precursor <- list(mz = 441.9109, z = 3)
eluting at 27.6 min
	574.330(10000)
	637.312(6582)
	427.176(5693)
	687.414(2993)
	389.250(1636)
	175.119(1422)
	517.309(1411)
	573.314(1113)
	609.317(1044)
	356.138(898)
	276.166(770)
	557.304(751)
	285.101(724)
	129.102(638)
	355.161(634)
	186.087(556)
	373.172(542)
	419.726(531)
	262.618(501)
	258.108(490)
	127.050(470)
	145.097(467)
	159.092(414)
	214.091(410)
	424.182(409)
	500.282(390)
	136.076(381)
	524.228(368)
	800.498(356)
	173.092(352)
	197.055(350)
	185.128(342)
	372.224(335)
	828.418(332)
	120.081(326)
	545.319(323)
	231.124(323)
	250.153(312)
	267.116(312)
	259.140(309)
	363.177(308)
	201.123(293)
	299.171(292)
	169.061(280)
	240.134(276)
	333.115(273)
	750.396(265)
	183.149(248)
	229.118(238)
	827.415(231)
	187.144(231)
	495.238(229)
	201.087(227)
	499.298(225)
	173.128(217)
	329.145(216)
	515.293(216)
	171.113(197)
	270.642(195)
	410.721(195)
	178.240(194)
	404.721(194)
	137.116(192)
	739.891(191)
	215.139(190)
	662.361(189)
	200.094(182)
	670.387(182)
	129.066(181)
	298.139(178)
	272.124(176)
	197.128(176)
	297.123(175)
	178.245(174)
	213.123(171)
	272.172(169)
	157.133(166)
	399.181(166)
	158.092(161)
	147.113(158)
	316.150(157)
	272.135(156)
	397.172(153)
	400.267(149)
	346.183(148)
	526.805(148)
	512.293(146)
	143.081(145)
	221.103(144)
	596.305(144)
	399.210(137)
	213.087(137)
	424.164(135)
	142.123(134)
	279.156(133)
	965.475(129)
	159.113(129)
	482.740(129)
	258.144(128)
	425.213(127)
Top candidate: HM(ox)AAPLIGQLTR
Match probability: 0.99
PTMs: oxidation on M2
Monoisotopic mass: 1322.7129 Da
Error: -1.5 ppm
Share of listed intensity explained: 73%
Backbone bonds with an ion: 10 of 11
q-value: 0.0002
Measured neutral mass: 1322.711 Da
Order not fixed by the main ion series: H1-M2
Fragment assignments: 574.330 y5 | 637.312 b6 | 427.176 b4 | 687.414 y6 | 389.250 y3 | 175.119 y1 | 517.309 y4 | 573.314 b6-CH4SO | 609.317 a6 | 356.138 b3 | 276.166 y2 | 557.304 y5-NH3 | 285.101 b2 | 186.087 internal GQ | 262.618 b5^2+ | 214.091 b4^2+ | 500.282 y4-NH3 | 524.228 b5 | 800.498 y7 | 372.224 y3-NH3 | 250.153 y4-H2O^2+ | 259.140 y2-NH3 | 363.177 b4-CH4SO | 299.171 internal IGQ | 240.134 internal AAP | 750.396 b7 | 187.144 internal LT-CO | 499.298 y4-H2O | 171.113 internal IG | 215.139 internal LT | 662.361 precursor^2+ | 670.387 y6-NH3 | 197.128 internal LT-H2O | 399.181 a4 | 158.092 y1-NH3 | 143.081 internal AA | 221.103 b2-CH4SO | 279.156 y5-NH3^2+

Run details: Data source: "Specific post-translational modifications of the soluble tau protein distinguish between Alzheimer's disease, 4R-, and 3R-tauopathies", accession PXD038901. Material from Homo sapiens was analysed. Sample conditions: material: post mortem brain cortex. Peptides were produced with trypsin as the protease. Instrument = Orbitrap Fusion Lumos; fragmentation = HCD.